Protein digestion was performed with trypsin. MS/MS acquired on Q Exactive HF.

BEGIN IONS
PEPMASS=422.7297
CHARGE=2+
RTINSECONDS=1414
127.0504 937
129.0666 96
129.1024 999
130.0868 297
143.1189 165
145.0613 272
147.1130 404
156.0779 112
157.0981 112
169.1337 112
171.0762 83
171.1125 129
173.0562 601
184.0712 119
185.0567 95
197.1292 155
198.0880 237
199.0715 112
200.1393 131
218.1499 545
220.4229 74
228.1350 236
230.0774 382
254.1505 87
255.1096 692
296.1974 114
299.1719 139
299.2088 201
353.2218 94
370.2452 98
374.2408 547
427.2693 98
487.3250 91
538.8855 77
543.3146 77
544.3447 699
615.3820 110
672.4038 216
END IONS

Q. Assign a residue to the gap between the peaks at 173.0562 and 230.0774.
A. That is a gap of 57.0212, so it matches glycine (G) (residue mass 57.0215).

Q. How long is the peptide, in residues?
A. 10 amino acid residues.

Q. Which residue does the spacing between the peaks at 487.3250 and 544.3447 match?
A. That is a gap of 57.0197, so it matches glycine (G) (residue mass 57.0215).

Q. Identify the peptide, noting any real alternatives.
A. GDGAGIGVAK, secure

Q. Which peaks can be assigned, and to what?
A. y1 +K 147.1130; y2 +A 218.1499; y4 +GV 374.2408; y5 +I 487.3250; y6 +G 544.3447; y7 +A 615.3820; y8 +G 672.4038; b2 +GD 173.0562; b3 +G 230.0774; y1-H2O 129.1024; y1-NH3 130.0868; y2-H2O 200.1393; y3-H2O 299.2088; a2 145.0613; internal GA 129.0666; internal GI-CO 143.1189; internal GV 157.0981; internal GI 171.1125; internal GIG 228.1350; internal GAGI 299.1719

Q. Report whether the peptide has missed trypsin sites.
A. None present.

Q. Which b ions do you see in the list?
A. b2 and b3.

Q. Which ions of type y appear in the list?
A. y1, y2, y4, y5, y6, y7 and y8.